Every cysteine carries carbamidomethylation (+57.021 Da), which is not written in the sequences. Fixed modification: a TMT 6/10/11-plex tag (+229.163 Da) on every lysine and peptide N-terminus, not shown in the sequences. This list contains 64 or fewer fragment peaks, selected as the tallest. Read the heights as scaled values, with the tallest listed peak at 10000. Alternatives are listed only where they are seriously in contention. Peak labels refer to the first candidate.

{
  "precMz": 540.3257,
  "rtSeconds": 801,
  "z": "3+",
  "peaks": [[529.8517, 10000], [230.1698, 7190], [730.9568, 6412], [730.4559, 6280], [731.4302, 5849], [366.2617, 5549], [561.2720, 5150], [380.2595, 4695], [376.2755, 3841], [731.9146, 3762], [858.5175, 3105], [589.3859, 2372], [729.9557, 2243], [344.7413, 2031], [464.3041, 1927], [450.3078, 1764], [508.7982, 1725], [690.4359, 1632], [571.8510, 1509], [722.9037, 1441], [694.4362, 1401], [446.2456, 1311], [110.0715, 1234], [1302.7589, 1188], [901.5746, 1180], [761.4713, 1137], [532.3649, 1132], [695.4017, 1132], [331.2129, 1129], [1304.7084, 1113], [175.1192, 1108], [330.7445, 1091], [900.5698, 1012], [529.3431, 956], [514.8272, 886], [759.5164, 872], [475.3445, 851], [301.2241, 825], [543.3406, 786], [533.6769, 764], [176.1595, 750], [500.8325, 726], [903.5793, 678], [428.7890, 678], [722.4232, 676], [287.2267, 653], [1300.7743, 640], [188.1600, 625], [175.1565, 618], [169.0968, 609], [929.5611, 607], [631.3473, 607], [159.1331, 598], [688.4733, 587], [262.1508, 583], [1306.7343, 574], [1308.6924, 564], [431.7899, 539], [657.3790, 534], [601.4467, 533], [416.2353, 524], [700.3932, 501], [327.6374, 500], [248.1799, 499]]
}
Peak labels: y1+ at 376.2755, y3++ at 431.7899, y5++ at 529.8517, b1+ at 331.2129, b2+ at 446.2456, b3+ at 561.2720, cleaved tag at 230.1698
Possible peptides:
1) TDDPVKEK | 90%
PTMs: only the fixed ones
Molecular formula: C63[13C]12H126N13[15N]3O22
Theoretical neutral mass: 1617.9546 Da
Intensity explained: 26%
Cleavages seen: 5 of 7
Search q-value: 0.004
Source protein: Zinc finger MYND-type containing 8 (ZMYND8, A0A8V1A2C7)
Location: 682-689
Taxon: Gallus gallus
Neutral mass: 1617.955 Da
Residues the ladder does not order: P4-V5, K6-E7

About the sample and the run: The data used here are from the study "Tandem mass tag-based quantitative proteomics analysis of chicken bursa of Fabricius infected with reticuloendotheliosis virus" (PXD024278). In terms of species, the sample is from Gallus gallus. Sample details: strain: specific-pathogen-free chicken; material: bursa of Fabricius; fraction: 5. The enzyme used for digestion was trypsin. Instrument: Q Exactive Plus; fragmentation: HCD.